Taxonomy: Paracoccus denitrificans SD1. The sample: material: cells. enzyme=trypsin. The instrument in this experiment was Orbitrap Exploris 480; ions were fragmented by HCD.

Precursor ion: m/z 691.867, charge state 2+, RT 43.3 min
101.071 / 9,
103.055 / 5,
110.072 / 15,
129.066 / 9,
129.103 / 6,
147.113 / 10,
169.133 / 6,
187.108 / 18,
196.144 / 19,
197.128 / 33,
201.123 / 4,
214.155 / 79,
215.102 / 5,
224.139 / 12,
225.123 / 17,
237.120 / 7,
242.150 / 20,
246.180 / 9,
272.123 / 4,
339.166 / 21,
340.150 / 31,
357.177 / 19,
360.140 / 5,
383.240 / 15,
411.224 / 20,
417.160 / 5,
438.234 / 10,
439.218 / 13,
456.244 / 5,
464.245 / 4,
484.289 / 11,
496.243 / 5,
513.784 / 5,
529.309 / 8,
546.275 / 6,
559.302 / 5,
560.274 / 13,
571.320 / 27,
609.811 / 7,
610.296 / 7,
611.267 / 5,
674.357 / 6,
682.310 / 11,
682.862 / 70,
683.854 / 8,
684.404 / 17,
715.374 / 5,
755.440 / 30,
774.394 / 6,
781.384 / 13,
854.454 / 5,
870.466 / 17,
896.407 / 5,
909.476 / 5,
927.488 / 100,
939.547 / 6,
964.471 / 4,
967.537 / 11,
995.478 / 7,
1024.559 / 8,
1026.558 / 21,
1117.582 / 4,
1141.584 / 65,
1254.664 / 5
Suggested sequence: QIDVGDALSTHVK
Posterior probability: 0.99
Calculated monoisotopic mass: 1381.7201 Da | Intensity explained: 78% | Bond coverage: 12 of 12
Peak identities: a1 at 101.071 | Imm-H at 110.072 | y1-H2O at 129.103 | y1 at 147.113 | internal-DV-CO at 187.108 | internal-LS at 201.123 | a2 at 214.155 | internal-DV at 215.102 | b2-H2O at 224.139 | b2-NH3 at 225.123 | b2 at 242.150 | y2 at 246.180 | internal-DVG at 272.123 | b3-H2O at 339.166 | b3-NH3 at 340.150 | b3 at 357.177 | y3 at 383.240 | b4-H2O at 438.234 | b4-NH3 at 439.218 | b4 at 456.244 | y9^2 at 464.245 | y4 at 484.289 | b5-NH3 at 496.243 | y10^2 at 513.784 | b11-H2O^2 at 560.274 | y5 at 571.320 | b12-H2O^2 at 609.811 | b12-NH3^2 at 610.296 | b6-NH3 at 611.267 | b7-NH3 at 682.310 | prec-H2O^2 at 682.862 | y6 at 684.404 | y7 at 755.440 | y8 at 870.466 | y9-H2O at 909.476 | y9 at 927.488 | y10 at 1026.558 | y11 at 1141.584 | y12 at 1254.664
Apparently also in the isolation window: IVRPEQMIGPED, 2+, precursor 692.35. Ions: y3 at 360.140 | y4 at 417.160 | b7 at 854.454 | b8 at 967.537 | b9 at 1024.559